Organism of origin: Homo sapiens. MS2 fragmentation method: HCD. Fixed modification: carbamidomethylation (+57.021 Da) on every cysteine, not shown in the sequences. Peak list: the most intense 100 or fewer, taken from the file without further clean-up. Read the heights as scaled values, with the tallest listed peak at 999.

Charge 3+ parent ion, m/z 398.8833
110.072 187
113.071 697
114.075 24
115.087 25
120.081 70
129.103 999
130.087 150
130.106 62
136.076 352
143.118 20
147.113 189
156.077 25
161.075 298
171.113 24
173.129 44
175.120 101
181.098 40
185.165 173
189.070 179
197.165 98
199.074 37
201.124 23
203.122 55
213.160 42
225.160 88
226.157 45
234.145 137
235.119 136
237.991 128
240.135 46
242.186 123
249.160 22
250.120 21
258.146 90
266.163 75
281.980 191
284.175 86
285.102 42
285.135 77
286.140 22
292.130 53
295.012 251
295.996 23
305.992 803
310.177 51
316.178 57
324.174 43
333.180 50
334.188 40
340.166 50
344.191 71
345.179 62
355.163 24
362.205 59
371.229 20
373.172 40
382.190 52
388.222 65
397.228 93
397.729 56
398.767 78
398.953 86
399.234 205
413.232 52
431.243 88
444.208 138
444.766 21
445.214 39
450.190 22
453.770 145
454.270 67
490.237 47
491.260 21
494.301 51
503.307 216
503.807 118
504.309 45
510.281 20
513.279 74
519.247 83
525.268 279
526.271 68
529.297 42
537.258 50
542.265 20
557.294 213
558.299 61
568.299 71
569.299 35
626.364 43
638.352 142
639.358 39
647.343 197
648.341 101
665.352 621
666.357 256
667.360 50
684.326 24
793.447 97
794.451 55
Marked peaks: 147.11 y1 +K, 284.18 y2 +H, 431.24 y3 +F, 568.30 y4 +H, 665.35 y5 +P, 333.18 y5(2+), 793.45 y6 +K, 397.23 y6(2+), 453.77 y7(2+) +L, 503.31 y8(2+) +V, 129.10 y1-H2O, 130.09 y1-NH3, 266.16 y2-H2O, 413.23 y3-H2O, 513.28 b4-NH3, 382.19 internal-PHF, 510.28 internal-KPHF, 519.25 internal-PHFH, 110.07 Imm-H, 120.08 Imm-F, 130.11 y1-H2O M+1, 397.73 y6(2+) M+1, 454.27 y7(2+) M+1, 503.81 y8(2+) M+1, 504.31 y8(2+) M+2, 569.30 y4 M+1, 666.36 y5 M+1, 667.36 y5 M+2, 794.45 y6 M+1
ID: [Acetyl]-M[Oxidation]VLKPHFHK (confidence 90%)
PTMs: acetylation on the N-terminus and oxidation on M1; Calculated mass: 1193.6379 Da; Explained intensity: 37%; Bond coverage: 8 of 8; Neutral mass: 1193.628 Da; Stretches of unproven order: none
Looks chimeric with: KEDALLYQSK (3+, m/z 398.88): 234.15 y2, 258.15 b2, 362.21 y3, 373.17 b3, 444.21 b4, 525.27 y4, 557.29 b5, 638.35 y5